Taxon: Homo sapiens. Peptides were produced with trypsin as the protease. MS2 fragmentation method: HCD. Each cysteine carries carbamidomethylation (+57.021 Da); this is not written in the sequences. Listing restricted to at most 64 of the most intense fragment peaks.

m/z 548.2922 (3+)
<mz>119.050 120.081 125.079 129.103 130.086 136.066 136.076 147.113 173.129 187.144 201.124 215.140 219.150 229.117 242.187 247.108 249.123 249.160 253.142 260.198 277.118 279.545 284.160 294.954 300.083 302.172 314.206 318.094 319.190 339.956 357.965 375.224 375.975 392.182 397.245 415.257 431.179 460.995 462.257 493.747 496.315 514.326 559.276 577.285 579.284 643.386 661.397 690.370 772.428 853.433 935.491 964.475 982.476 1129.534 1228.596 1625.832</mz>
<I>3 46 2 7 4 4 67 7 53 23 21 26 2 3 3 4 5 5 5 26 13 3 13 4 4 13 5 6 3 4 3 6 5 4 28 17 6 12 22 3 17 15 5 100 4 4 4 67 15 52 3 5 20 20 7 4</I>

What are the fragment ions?
imm F (120.081); y1-18 (129.103); y1-17 (130.086); imm Y (136.076); y1 (147.113); a2 (173.129); internal LT-28 (187.144); b2 (201.124); internal LT (215.140); internal LD (229.117); y2-18 (242.187); internal FE-28 (249.123); y2 (260.198); internal FE (277.118); b3-18 (284.160); internal DSD-18 (300.083); b3 (302.172); internal TLV (314.206); internal DSD (318.094); y3 (375.224); internal YLD (392.182); b4-18 (397.245); b4 (415.257); internal LDSD (431.179); y4 (462.257); b5-18 (496.315); b5 (514.326); y5-18 (559.276); y5 (577.285); b6-18 (643.386); b6 (661.397); y6 (690.370); b7-18 (772.428); y7 (853.433); b8-18 (935.491); y8-18 (964.475); y8 (982.476)

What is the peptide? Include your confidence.
SLTLVFEYLDSDLK
How sure: confident, 99%

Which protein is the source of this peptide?
Cyclin-dependent kinase 18 (CDK18, Q07002), residues 214 to 227.

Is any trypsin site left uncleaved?
No missed cleavages.

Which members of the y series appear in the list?
y1, y2, y3, y4, y5, y6, y7 and y8.

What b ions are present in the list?
b2, b3, b4, b5 and b6.